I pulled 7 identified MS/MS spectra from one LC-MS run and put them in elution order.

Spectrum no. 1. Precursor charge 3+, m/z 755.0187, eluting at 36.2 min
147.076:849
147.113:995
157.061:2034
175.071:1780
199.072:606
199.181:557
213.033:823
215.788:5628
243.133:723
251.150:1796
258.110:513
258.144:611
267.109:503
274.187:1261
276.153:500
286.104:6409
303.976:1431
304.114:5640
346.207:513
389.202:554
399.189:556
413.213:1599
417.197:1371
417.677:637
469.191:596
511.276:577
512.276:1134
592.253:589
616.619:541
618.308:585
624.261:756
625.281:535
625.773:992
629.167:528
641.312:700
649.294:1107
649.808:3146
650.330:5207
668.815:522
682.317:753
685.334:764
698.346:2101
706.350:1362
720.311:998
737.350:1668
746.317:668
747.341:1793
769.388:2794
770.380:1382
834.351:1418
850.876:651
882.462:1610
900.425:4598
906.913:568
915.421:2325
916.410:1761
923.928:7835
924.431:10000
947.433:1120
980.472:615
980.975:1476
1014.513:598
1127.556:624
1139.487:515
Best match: SSELPENHNQNIMAGEVHEK
Posterior probability: 99%
Other possibilities: n/a
Stretches of unproven order: P5-H8, N9-Q10, G15-E16
What each peak is:
* 147.076 = a2
* 147.113 = y1
* 157.061 = b2-H2O
* 175.071 = b2
* 243.133 = EL internal
* 258.110 = AGE internal
* 258.144 = y2-H2O
* 267.109 = HE internal
* 276.153 = y2
* 286.104 = b3-H2O
* 304.114 = b3
* 389.202 = a4
* 399.189 = b4-H2O
* 413.213 = y3
* 417.197 = b4
* 512.276 = y4
* 625.281 = b6-H2O
* 625.773 = b11^2+
* 682.317 = b12^2+
* 685.334 = y12^2+
* 698.346 = y6
* 720.311 = PENHNQ internal
* 769.388 = y7
* 900.425 = y8
* 915.421 = y16-NH3^2+
* 923.928 = y16^2+
* 924.431 = y16^2+ M+1
* 980.472 = y17^2+
* 1127.556 = y10

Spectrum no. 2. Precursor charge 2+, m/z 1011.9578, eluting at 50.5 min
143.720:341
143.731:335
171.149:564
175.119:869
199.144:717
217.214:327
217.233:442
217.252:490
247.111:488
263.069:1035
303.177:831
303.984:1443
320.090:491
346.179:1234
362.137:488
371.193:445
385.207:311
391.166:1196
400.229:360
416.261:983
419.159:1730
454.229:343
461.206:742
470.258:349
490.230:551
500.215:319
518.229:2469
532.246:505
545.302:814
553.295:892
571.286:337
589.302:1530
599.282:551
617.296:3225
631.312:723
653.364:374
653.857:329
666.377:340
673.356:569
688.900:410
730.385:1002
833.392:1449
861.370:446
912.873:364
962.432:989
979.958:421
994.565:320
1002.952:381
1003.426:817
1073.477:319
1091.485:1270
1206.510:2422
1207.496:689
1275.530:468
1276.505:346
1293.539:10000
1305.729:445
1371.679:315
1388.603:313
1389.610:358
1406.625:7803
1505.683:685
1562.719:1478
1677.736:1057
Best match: VVM[Oxidation]DGVISDEEC[Carbamidomethyl]QELQR
Posterior probability: 99%
Other possibilities: n/a
Stretches of unproven order: none
What each peak is:
* 171.149 = a2
* 175.119 = y1
* 199.144 = b2
* 247.111 = VM[Oxidation] internal
* 263.069 = M[Oxidation]D internal
* 303.177 = y2
* 320.090 = M[Oxidation]DG internal
* 346.179 = b3
* 362.137 = VM[Oxidation]D internal
* 371.193 = QEL internal
* 385.207 = DGVI internal
* 416.261 = y3
* 419.159 = VM[Oxidation]DG internal
* 454.229 = b5-CH4SO
* 461.206 = b4
* 490.230 = a5
* 500.215 = b5-H2O
* 518.229 = b5
* 545.302 = y4
* 553.295 = b6-CH4SO
* 589.302 = a6
* 599.282 = b6-H2O
* 617.296 = b6
* 666.377 = b7-CH4SO
* 673.356 = y5
* 730.385 = b7
* 833.392 = y6
* 962.432 = y7
* 979.958 = p-CH4SO^2+
* 1002.952 = p-H2O^2+
* 1073.477 = y8-H2O
* 1091.485 = y8
* 1206.510 = y9
* 1275.530 = y10-H2O
* 1276.505 = y10-NH3
* 1293.539 = y10
* 1388.603 = y11-H2O
* 1389.610 = y11-NH3
* 1406.625 = y11
* 1505.683 = y12
* 1562.719 = y13
* 1677.736 = y14

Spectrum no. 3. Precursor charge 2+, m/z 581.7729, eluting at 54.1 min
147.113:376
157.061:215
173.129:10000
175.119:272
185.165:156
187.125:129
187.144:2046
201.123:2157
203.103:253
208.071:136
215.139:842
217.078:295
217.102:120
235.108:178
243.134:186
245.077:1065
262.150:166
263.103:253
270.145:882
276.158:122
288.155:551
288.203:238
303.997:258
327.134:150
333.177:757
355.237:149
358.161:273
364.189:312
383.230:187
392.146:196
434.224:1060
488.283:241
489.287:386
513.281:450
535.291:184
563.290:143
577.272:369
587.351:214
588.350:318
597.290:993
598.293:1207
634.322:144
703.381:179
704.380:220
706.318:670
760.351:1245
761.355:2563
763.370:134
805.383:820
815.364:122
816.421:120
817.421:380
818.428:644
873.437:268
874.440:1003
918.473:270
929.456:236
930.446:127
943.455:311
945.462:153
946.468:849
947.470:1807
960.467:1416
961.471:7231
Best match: DEIVEWESR
Posterior probability: 90%
Other possibilities: n/a
Stretches of unproven order: D1-E2, W6-E7
What each peak is:
* 175.119 = y1
* 217.078 = a2
* 245.077 = b2
* 262.150 = y2
* 358.161 = b3
* 577.272 = y4
* 706.318 = y5
* 805.383 = y6
* 918.473 = y7
Likely co-fragmented peptide: SISLYYTGEK (2+), giving y1 147.113, b2 201.123, b3 288.155, y3 333.177, y4 434.224, y5 597.290, y6 760.351, y7 873.437, y8 960.467

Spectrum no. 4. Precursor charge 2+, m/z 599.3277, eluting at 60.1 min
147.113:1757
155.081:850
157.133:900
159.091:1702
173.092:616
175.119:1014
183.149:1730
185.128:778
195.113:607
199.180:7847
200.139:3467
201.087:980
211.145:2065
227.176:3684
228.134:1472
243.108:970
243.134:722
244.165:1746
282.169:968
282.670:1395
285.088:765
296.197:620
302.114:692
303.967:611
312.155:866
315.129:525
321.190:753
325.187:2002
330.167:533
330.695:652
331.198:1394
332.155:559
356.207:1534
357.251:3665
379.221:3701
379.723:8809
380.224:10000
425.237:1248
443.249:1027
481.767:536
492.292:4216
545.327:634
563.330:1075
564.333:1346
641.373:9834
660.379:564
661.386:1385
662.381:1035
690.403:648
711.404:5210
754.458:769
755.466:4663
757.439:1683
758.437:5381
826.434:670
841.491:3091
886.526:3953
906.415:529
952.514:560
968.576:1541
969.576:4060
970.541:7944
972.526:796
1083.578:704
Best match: AENQPIGDILK
Posterior probability: 90%
Other possibilities: n/a
Stretches of unproven order: A1-E2, P5-I6, G7-L10
What each peak is:
* 147.113 = y1
* 173.092 = a2
* 201.087 = b2
* 315.129 = b3
* 545.327 = y5
* 755.466 = y7
Likely co-fragmented peptide: NLPLPPPPPPR (2+), giving y1 175.119, b2 228.134, b3 325.187, y5 563.330, y6 660.379, y7 757.439

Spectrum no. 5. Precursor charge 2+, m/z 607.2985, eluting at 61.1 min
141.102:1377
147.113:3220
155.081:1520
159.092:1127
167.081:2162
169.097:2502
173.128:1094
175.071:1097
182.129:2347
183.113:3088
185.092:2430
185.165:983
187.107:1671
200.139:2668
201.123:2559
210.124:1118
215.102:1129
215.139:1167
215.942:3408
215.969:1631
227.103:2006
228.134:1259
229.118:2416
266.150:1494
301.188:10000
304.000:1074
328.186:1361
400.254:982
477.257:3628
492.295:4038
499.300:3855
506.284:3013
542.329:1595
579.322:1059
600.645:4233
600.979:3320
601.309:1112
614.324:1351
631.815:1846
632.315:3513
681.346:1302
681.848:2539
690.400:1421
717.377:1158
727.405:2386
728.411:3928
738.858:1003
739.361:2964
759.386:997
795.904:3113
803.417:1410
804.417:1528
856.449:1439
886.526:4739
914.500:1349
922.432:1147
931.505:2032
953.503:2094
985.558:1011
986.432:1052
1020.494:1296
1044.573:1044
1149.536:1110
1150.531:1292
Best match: EMPELDPNLR
Posterior probability: 90%
Other possibilities: n/a
Stretches of unproven order: E1-M2, P7-R10
What each peak is:
* 477.257 = y8^2+
* 499.300 = y4
* 614.324 = y5
* 727.405 = y6
* 856.449 = y7
* 953.503 = y8
Likely co-fragmented peptide: DSPSVWAAVPGK (2+), giving y1 147.113, y3 301.188, y4 400.254, y6 542.329, y7 728.411

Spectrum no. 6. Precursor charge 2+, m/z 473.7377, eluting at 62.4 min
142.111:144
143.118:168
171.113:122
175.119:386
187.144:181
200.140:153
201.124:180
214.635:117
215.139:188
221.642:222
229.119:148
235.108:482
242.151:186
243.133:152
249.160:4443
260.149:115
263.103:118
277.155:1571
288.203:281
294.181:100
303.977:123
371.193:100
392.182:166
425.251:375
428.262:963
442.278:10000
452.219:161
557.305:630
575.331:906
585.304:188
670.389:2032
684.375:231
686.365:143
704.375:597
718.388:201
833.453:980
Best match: DFVYQFK
Posterior probability: 90%
Other possibilities: n/a
Stretches of unproven order: D1-F2, Y4-Q5, F6-K7
What each peak is:
* 235.108 = a2
* 263.103 = b2
* 277.155 = y2-NH3
* 294.181 = y2
* 585.304 = y4
* 684.375 = y5

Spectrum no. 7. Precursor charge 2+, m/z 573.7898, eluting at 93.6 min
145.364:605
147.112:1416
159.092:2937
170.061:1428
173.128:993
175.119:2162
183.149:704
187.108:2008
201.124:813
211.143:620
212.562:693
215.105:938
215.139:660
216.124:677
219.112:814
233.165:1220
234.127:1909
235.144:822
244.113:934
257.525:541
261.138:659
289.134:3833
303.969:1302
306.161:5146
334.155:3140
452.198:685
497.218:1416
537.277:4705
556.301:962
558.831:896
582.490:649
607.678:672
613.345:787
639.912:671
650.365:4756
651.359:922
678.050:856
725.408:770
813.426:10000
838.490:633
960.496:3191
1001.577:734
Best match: WFYIGSAFR
Posterior probability: 99%
Other possibilities: n/a
Stretches of unproven order: G5-F8
What each peak is:
* 159.092 = immonium W
* 175.119 = y1
* 219.112 = AF internal
* 306.161 = a2
* 334.155 = b2
* 497.218 = b3
* 537.277 = y5
* 650.365 = y6
* 813.426 = y7
* 960.496 = y8

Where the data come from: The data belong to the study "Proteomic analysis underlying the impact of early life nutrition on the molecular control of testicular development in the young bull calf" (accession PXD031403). Sample origin: Bos taurus. The sample: material: testes parenchyma. Proteins were proteolysed with trypsin. For these measurements the instrument was Q Exactive and fragmentation was done by HCD.